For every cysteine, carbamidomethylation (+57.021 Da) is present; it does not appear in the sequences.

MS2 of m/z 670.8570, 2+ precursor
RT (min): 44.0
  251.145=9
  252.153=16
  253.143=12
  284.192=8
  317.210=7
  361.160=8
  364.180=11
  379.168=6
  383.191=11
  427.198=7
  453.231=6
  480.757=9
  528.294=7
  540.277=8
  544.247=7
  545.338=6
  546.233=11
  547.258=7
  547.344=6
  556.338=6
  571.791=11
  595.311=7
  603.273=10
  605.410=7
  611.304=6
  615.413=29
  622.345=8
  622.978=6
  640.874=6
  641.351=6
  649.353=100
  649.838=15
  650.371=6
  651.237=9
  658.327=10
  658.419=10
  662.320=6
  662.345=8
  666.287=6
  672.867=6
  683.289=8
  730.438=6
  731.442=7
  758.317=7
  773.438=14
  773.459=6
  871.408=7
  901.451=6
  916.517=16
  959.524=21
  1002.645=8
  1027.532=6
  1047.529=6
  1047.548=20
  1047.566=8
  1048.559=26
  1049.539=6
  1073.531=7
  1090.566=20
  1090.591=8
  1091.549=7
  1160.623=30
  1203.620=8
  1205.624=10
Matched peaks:
m/z 317.21: y3+ +GLK
m/z 545.34: y5+ +GK[Carbamyl]
m/z 658.42: y6+ +L
m/z 773.46: y7+ +D
m/z 959.52: y8+ +W
m/z 1090.57: y9+ +M
m/z 251.15: b2+ +HL
m/z 683.29: b5+ +MWD
m/z 427.20: b7++ +LG
m/z 1073.53: y9-NH3+
m/z 364.18: b3-H2O+
m/z 662.35: precursor-NH3++
Peptide candidates:
1. HLMWDLGK[Carbamyl]GLK (85%)
Elemental formula: C61H97N17O15S | Mass error: -5.7 ppm | Matched intensity: 17% | Bonds covered: 7 of 10 | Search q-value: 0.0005 | Neutral mass: 1339.699 Da | Residues whose order the peaks leave open: H1-L2, G9-K11

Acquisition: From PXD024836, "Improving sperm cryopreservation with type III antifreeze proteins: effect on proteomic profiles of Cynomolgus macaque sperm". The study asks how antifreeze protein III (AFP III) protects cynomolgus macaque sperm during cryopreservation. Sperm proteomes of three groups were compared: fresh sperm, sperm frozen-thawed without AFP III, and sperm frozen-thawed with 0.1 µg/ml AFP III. Sample details: organism: Macaca fascicularis; material: sperm. Cleavage enzyme: trypsin. The data come from timsTOF Pro.